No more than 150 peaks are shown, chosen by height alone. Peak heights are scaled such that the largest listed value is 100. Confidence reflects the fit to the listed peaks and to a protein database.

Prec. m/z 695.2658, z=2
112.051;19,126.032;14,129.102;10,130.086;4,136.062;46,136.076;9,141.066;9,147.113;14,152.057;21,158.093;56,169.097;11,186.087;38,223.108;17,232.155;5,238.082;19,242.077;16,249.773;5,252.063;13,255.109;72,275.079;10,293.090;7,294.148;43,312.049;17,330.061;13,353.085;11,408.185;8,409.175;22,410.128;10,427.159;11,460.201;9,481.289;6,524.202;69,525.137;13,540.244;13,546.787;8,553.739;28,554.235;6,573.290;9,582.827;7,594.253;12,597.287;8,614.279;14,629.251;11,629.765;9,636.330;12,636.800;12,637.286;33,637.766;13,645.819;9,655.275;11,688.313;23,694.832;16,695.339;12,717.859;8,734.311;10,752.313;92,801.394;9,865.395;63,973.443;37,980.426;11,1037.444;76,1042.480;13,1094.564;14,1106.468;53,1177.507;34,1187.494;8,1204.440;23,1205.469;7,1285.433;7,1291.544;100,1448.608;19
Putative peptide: NAS[+79.9663]GDIDIDDM[+15.9949]K (very high)
Mods: phosphorylation on S3 and oxidation on M11
Precursor error: +0.3 ppm
Bonds covered: 10 of 11
Source protein: E1 ubiquitin-activating enzyme (A0A913XYA1)
Residues: 822-833
Organism: Exaiptasia diaphana
Measured neutral mass: 1388.517 Da
Identified fragments: 147.113 (y1), 294.148 (y2), 409.175 (y3), 524.202 (y4), 637.286 (y5), 752.313 (y6), 865.395 (y7), 980.426 (y8), 1037.444 (y9), 1204.440 (y10), 186.087 (b2), 353.085 (b3), 525.137 (b5), 129.102 (y1-H2O), 130.086 (y1-NH3), 460.201 (y4-CH4SO), 573.290 (y5-CH4SO), 688.313 (y6-CH4SO), 801.394 (y7-CH4SO), 973.443 (y9-CH4SO), 1106.468 (y10-H3PO4), 553.739 (y10-H3PO4^2), 1177.507 (y11-H3PO4), 255.109 (b3-H3PO4), 427.159 (b5-H3PO4), 540.244 (b6-H3PO4), 158.093 (a2)

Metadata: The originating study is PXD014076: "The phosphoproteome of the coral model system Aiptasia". Sample source (organism): Exaiptasia diaphana. Conditions of this sample: material: whole anemones; extract: TiO2 phosphopeptide enrichment after high pH fractionation. Protein cleavage by trypsin. Where isotope peaks gave a fragment's charge, it was converted to its singly charged m/z.